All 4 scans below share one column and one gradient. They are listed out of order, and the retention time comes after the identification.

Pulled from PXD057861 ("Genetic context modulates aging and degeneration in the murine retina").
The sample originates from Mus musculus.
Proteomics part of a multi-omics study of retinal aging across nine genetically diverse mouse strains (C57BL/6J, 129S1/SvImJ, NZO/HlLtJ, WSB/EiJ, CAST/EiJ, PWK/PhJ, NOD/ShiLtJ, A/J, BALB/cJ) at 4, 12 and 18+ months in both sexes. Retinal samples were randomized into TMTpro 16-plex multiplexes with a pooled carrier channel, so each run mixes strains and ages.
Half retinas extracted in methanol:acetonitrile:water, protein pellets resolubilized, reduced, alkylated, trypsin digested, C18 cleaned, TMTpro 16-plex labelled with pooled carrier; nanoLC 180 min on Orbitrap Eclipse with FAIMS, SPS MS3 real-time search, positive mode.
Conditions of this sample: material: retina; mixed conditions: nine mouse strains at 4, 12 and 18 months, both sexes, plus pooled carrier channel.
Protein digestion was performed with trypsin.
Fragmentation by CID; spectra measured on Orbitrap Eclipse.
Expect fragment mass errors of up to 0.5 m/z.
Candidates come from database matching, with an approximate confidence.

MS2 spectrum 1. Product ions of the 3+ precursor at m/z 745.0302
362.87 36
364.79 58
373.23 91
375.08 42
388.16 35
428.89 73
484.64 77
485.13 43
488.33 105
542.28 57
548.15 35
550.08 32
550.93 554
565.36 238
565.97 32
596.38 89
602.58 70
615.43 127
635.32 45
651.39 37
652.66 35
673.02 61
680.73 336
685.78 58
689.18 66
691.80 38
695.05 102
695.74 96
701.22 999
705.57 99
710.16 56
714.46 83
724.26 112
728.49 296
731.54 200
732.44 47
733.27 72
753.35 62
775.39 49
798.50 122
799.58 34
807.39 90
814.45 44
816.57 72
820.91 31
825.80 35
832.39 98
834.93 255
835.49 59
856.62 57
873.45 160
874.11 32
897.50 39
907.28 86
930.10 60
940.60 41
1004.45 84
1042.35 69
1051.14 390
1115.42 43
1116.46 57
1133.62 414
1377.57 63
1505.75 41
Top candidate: TC[+57.0215]LLNETGDEPFQYK[+304.2071]N
P(correct): 0.99
Assignments: y9++ = 701.22, y6++ = 550.93, b10 = 1133.62, b15++ = 1051.14, b12-H2O++ = 680.73, y3 = 728.49, b14++ = 834.93, y2 = 565.36, b6 = 731.54, y12++ = 873.45, y7++ = 615.43, b4 = 488.33, b7 = 832.39, y11-H2O++ = 807.39, b9 = 1004.45, b6-NH3 = 714.46, y4++ = 428.89, y11++ = 816.57, b12 = 1377.57, b13++ = 753.35, y8++ = 673.02, y13++ = 930.10, y3++ = 364.79, y4 = 856.62, b10-NH3 = 1116.46, b6 isotope = 732.44, b7-H2O = 814.45, b3 = 375.08, b13 = 1505.75
RT (min): 81.9

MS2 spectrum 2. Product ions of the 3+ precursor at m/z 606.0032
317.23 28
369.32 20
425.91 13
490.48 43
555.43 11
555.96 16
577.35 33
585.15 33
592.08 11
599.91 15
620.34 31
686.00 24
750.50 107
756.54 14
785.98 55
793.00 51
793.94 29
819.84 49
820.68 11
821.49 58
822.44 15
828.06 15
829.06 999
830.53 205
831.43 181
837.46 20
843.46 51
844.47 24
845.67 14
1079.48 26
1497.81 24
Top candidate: [+304.2071]-K[+304.2071]LEMEMEAAR
P(correct): 0.99
Assignments: b7++ = 750.50, b9++ = 821.49, b8++ = 785.98, b3++ = 490.48, y5 = 577.35, b5++ = 620.34, y3 = 317.23, y9 = 1079.48, b6++ = 686.00, b1++ = 369.32, y7 = 837.46
RT (min): 63.1

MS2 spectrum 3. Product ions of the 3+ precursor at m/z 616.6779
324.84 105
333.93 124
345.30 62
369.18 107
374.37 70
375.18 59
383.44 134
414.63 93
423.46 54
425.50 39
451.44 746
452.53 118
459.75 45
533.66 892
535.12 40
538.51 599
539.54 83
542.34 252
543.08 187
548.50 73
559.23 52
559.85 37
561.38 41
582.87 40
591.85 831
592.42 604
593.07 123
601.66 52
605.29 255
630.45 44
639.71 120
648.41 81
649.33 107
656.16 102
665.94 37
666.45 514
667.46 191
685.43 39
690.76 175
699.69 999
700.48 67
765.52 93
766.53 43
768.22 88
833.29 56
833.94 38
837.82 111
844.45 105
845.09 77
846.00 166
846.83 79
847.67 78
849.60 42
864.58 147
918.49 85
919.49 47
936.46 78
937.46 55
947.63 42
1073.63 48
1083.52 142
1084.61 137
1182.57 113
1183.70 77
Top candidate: [+304.2071]-GVVEC[+57.0215]SFVQSK[+304.2071]
P(correct): 0.99
Assignments: b10++ = 699.69, b7-H2O++ = 533.66, b8++ = 591.85, y1 = 451.44, y2 = 538.51, y3 = 666.45, b7++ or b3-H2O = 542.34, y3 isotope = 667.46, b7 = 1083.52, y4++ = 383.44, y3++ = 333.93, y1 isotope = 452.53, b8 = 1182.57, y3-NH3 = 649.33, b9++ = 656.16, y4 = 765.52, b6-H2O = 918.49, y2 isotope = 539.54, y3-H2O = 648.41, b6 = 936.46, b8 isotope = 1183.70, b6 isotope = 937.46, b6-H2O isotope = 919.49, b6-H2O++ = 459.75, y4 isotope = 766.53, b5 = 849.60, b8-H2O++ = 582.87, b5++ = 425.50
RT (min): 72.5

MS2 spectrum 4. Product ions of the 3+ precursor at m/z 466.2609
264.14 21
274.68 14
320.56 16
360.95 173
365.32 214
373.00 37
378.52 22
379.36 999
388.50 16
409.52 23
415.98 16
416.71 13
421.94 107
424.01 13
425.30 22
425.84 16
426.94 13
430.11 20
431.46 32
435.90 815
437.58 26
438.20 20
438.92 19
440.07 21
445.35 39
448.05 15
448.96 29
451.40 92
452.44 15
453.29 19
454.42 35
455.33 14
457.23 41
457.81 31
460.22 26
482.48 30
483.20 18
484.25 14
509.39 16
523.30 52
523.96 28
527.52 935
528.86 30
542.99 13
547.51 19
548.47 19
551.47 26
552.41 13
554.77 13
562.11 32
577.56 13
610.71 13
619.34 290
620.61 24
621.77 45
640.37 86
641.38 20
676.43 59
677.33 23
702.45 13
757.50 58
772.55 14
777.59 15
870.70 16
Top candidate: [+304.2071]-SMPHLPGTPR
P(correct): 0.99
Assignments: b4++ = 379.36, y5 = 527.52, b5++ = 435.90, y6 = 640.37, b4 = 757.50, b2 = 523.30, y5++ = 264.14, y6 isotope = 641.38
RT (min): 53.5